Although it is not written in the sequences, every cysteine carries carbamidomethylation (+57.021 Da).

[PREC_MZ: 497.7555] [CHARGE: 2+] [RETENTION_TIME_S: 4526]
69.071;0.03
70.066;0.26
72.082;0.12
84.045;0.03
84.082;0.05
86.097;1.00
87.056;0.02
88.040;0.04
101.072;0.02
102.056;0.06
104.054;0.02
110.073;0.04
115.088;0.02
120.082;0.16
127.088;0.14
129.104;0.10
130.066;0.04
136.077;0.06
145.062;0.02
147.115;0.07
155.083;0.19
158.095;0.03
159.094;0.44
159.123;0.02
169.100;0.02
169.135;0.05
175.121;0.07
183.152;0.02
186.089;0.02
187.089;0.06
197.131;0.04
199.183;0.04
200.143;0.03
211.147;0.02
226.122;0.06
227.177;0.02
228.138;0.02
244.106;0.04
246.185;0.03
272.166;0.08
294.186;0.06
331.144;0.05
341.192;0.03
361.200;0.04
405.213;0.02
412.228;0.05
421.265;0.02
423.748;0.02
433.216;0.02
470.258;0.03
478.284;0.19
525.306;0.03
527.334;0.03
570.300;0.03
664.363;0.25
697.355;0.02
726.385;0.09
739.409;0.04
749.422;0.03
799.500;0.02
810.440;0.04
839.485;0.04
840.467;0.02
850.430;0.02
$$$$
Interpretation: SGWWGFVR (prob. 90%)
PTMs: none; Elemental formula: C49H63N13O10; Precursor mass error: +14.4 ppm; Matched intensity: 28%; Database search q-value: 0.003; Taxon: Homo sapiens; Termini: one end was not made by the enzyme
Matched peaks: [(72.082, "Imm-V"), (120.082, "Imm-F"), (145.062, "b2"), (158.095, "y1-NH3"), (159.094, "Imm-W"), (175.121, "y1"), (331.144, "b3"), (421.265, "y3"), (478.284, "y4"), (664.363, "y5")]

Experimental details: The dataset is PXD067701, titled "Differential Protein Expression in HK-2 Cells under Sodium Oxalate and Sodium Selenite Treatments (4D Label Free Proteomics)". This one is from Homo sapiens. Sample details: strain: HK-2; material: cells. Enzyme: trypsin. Fragment spectra were generated by HCD and measured on Q Exactive.